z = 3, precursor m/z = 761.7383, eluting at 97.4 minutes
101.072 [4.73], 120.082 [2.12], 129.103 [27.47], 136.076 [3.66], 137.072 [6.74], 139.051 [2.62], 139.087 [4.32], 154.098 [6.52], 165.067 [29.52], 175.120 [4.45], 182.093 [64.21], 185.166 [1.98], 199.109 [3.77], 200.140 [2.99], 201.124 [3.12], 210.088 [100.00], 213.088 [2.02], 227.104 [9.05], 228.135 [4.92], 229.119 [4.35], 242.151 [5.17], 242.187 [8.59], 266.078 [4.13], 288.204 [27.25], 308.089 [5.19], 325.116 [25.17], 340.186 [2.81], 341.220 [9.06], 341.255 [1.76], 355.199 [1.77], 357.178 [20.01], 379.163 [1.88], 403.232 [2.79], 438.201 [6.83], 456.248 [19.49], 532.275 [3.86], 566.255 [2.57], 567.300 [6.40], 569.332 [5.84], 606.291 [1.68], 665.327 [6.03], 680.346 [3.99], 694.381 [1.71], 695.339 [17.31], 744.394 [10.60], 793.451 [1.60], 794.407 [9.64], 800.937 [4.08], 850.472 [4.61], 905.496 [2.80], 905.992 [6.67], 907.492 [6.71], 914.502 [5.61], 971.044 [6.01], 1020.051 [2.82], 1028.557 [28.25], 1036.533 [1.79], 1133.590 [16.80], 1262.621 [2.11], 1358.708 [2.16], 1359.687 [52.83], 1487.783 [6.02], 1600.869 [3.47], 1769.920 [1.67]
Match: [Acetyl]-NADLQVLKPEPELVYEDLR (very high, 99%)
Formula: C102H163N25O34
Calculated monoisotopic mass: 2282.1794 Da
Bonds covered: 16 of 18
Protein: Polymeric immunoglobulin receptor (PIGR, P01833)
Taxon: Homo sapiens
Measured neutral mass: 2282.193 Da
Order not fixed by the main ion series: N1-A2, P9-E10
Explained peaks: 175.120 y1+ | 288.204 y2+ | 403.232 y3+ | 532.275 y4+ | 695.339 y5+ | 794.407 y6+ | 907.492 y7+ | 1036.533 y8+ | 1133.590 y9+ | 567.300 y9++ | 1359.687 y11+ | 680.346 y11++ | 1487.783 y12+ | 744.394 y12++ | 1600.869 y13+ | 800.937 y13++ | 850.472 y14++ | 914.502 y15++ | 971.044 y16++ | 1028.557 y17++ | 905.496 y15-H2O++ | 905.992 y15-NH3++ | 1020.051 y17-NH3++ | 210.088 b2-H2O+ | 325.116 b3-H2O+ | 438.201 b4-H2O+ | 566.255 b5-H2O+ | 665.327 b6-H2O+ | 1358.708 b12-H2O+ | 199.109 PE-CO internal | 200.140 QV-CO internal | 201.124 DL-CO internal | 227.104 PE internal | 228.135 QV internal | 229.119 DL internal | 242.151 LQ internal | 242.187 LK internal | 340.186 PEL internal | 341.220 LQV internal | 341.255 VLK internal | 355.199 KPE internal | 357.178 DLQ internal | 456.248 DLQV internal | 101.072 imm Q | 136.076 imm Y

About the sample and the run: This sample is of Homo sapiens origin. Recorded for this sample: material: saliva; clinical group: healthy; fraction: 5. Proteins were proteolysed with trypsin. The data were collected using HCD fragmentation.